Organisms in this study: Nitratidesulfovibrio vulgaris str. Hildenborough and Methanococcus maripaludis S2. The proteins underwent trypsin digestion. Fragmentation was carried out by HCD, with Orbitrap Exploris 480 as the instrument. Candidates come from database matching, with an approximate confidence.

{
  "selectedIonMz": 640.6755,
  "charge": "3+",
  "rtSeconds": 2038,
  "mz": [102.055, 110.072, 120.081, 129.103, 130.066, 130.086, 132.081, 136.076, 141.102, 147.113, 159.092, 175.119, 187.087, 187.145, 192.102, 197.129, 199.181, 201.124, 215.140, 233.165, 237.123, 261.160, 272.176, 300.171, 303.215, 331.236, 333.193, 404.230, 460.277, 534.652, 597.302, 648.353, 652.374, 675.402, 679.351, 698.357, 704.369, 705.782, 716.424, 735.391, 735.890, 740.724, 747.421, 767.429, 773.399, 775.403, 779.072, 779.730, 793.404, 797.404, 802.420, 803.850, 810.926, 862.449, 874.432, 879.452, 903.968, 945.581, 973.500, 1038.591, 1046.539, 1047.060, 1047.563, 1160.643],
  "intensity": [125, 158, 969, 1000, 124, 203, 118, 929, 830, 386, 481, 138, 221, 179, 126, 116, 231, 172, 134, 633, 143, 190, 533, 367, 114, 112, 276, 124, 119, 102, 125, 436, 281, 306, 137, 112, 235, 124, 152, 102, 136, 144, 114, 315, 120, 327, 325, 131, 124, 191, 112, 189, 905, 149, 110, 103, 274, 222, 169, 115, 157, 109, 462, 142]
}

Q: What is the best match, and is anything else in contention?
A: LWASNSTIGKDVPFAWK, probability 99%

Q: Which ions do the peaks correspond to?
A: 129.103 = y1-H2O, 120.081 = immonium F, 810.926 = y15²⁺, 272.176 = a2, 159.092 = immonium W, 1047.563 = y9, 648.353 = y5, 147.113 = y1, 300.171 = b2, 775.403 = y14²⁺, 333.193 = y2, 903.968 = y16²⁺, 130.086 = y1-NH3, 862.449 = y7, 1160.643 = y10, 404.230 = y3, 747.421 = y6, 802.420 = y15-NH3²⁺

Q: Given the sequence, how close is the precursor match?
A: +5.5 ppm, based on a calculated m/z of 640.6720.

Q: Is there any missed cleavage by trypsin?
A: Yes, 1: after K10.

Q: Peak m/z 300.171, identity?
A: That's b2 at m/z 300.171, in other words the first 2 residues (LW), charge 1+.